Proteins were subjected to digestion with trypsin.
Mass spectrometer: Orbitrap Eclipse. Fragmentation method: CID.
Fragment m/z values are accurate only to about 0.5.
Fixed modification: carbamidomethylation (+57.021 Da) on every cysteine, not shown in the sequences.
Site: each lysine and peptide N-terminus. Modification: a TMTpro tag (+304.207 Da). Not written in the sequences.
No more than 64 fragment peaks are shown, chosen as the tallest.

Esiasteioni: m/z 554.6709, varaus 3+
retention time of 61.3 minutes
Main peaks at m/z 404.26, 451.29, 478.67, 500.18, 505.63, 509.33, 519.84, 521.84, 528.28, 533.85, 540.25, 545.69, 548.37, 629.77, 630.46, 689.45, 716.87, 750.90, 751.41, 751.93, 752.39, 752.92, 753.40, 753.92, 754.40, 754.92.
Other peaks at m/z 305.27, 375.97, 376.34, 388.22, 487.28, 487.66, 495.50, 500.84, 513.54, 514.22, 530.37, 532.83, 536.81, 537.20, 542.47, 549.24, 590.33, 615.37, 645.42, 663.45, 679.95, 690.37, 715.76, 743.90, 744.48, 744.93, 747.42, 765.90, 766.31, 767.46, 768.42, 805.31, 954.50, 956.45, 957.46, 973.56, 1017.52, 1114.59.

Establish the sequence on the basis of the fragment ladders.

Precursor m/z = 554.6709, charge = 3+, neutral mass = 1660.991 Da.

y series, reading in from the C-terminus, initial value water plus a proton (19.018):
y1 451.29: +432.27 = K(+304.21)
y2 548.37: +97.08 = P
y3 663.45: +115.08 = D
y ion 973.56: +310.11 = a mass that would fit F + Y, or M(+15.99) + Y
Going from the last y ion to the whole peptide (MH+): 688.44 = a stretch that the mass alone does not identify

b series | from N-terminus | start H+ (1.007):
b1 404.26: +403.25 = V with the terminal +304.21
b2 590.33: +186.07 = W
b3 689.45: +99.12 = V
b ion 1114.59: +425.14 = a stretch that the mass alone does not identify
From the last b ion to the whole peptide (MH+, less water): 529.40 = a mass that would fit K(+304.21) + P

From these steps alone: VWV{310.11}DPK.

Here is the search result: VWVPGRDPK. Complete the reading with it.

The gap of 310.11 is PGR, calculated 310.175.
The peptide's calculated mass is 1660.991 Da.

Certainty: high, 99%
Peak annotations:
376.34  a1
404.26  b1
451.29  y1
487.28  y6²⁺
500.18  b6²⁺
528.28  y7-NH3²⁺ or y7-H2O²⁺
530.37  y2-H2O
536.81  y7²⁺
548.37  y2
549.24  y2 M+1
590.33  b2
629.77  y8²⁺
645.42  y3-H2O
663.45  y3
689.45  b3
690.37  b3 M+1
768.42  b4-H2O
973.56  y6
1114.59  b7